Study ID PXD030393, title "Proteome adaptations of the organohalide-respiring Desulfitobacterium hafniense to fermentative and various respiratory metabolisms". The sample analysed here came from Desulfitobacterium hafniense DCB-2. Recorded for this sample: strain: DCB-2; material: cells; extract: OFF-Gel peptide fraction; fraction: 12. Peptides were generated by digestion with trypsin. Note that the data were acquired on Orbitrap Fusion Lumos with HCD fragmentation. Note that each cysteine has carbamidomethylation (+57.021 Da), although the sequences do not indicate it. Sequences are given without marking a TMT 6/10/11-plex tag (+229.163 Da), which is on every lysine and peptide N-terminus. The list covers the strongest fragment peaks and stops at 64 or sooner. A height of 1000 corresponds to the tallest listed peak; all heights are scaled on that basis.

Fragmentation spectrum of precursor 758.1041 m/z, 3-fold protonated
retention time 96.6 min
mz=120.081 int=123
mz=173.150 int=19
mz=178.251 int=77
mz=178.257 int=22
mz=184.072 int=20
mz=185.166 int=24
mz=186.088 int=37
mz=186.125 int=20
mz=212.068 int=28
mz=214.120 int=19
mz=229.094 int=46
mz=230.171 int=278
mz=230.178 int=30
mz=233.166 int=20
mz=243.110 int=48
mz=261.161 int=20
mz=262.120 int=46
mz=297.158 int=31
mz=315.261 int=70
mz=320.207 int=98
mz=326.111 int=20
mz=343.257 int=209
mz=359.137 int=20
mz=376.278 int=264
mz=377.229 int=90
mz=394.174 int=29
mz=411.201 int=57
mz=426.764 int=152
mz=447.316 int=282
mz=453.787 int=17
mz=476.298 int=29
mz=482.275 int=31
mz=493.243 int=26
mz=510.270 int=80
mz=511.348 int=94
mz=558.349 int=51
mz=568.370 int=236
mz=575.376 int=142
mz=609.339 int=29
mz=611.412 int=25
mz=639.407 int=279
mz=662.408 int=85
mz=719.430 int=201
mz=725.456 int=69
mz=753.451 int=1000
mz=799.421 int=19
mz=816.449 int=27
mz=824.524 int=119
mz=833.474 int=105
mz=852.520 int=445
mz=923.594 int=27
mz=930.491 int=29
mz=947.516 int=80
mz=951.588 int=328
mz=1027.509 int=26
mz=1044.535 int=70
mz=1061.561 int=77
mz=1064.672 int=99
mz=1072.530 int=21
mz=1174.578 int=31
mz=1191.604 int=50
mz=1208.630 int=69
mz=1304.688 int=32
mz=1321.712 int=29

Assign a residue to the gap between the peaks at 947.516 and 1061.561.
They sit 114.045 apart, and that matches asparagine (N) (residue mass 114.043).

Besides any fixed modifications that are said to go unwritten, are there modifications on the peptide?
No, there is none to report.

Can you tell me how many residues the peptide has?
The peptide is 18 residues long.

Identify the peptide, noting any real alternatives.
LPAGANVVIFNNNGSQAK (very strong)

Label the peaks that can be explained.
| m/z | ion |
|---|---|
| 753.451 | b6 |
| 852.520 | b7 |
| 951.588 | b8 |
| 447.316 | y2 |
| 639.407 | b5 |
| 230.171 | tag ion |
| 376.278 | y1 |
| 568.370 | b4 |
| 343.257 | b1 |
| 719.430 | y5 |
| 575.376 | y3 |
| 120.081 | immonium F |
| 824.524 | a7 |
| 833.474 | y6 |
| 1064.672 | b9 |
| 511.348 | b3 |
| 662.408 | y4 |
| 510.270 | internal PAGANV |
| 947.516 | y7 |
| 1061.561 | y8 |
| 315.261 | a1 |
| 1044.535 | y8-NH3 |
| 725.456 | a6 |
| 1208.630 | y9 |
| 411.201 | internal PAGAN |
| 558.349 | y3-NH3 |
| 1191.604 | y9-NH3 |
| 243.110 | internal GAN |
| 262.120 | internal FN |
| 229.094 | internal NN |
| 186.088 | internal AN |
| 1304.688 | y10-NH3 |
| 297.158 | internal PAGA |
| 1321.712 | y10 |
| 930.491 | y7-NH3 |
| 816.449 | y6-NH3 |
| 923.594 | a8 |
| 611.412 | a5 |
| 261.161 | internal IF |
| 233.166 | internal IF-CO |
| 186.125 | internal NV-CO |
| 214.120 | internal NV |

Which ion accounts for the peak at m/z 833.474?
m/z 833.474 is due to y6, that is, the last 6 residues (NGSQAK), charge 1+.

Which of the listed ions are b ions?
b1, b3, b4, b5, b6, b7, b8 and b9.